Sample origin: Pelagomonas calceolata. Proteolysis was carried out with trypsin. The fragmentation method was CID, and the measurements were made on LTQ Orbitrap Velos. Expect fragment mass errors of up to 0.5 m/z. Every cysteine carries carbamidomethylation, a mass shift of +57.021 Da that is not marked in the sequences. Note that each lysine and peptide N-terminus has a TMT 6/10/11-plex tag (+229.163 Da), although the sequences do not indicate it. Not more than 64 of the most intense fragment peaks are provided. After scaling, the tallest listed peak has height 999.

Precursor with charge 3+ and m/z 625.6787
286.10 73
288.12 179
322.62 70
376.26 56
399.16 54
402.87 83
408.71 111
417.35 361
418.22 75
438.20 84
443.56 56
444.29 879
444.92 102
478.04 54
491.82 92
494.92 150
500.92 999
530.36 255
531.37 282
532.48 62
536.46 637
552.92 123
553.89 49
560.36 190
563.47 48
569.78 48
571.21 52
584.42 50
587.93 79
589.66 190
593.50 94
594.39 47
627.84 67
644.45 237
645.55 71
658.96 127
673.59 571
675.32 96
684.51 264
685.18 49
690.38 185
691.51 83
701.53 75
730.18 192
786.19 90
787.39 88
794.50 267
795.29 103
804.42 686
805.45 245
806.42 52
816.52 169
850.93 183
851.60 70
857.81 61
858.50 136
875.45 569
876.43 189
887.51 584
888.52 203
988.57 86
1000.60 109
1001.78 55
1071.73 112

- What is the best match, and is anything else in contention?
  STIIGDALANCLELR - firm

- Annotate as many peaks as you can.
  y2: 288.12
y3-H2O: 399.16
y6^2: 402.87
y3: 417.35
y7^2: 438.20
b7^2: 444.29
b8-H2O^2: 491.82
y8^2: 494.92
b8^2: 500.92
y4: 530.36
b3: 531.37
b3 iso1: 532.48
b9^2: 536.46
b10-H2O^2: 584.42
y10^2: 587.93
b10^2: 593.50
b4: 644.45
b4 iso1: 645.55
b11^2: 673.59
y5: 690.38
y5 iso1: 691.51
b5: 701.53
b12^2: 730.18
b13^2: 794.50
y6: 804.42
y6 iso1: 805.45
b6: 816.52
b14^2: 850.93
y7: 875.45
y7 iso1: 876.43
b7: 887.51
b7 iso1: 888.52
y8: 988.57
b8: 1000.60
b8 iso1: 1001.78
b9: 1071.73

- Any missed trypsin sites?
  None present.

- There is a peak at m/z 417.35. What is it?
  It is y3 at m/z 417.35: the last 3 residues (ELR), charge 1+.

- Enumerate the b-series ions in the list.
  b3, b4, b5, b6, b7, b8, b9, b10, b11, b12, b13 and b14.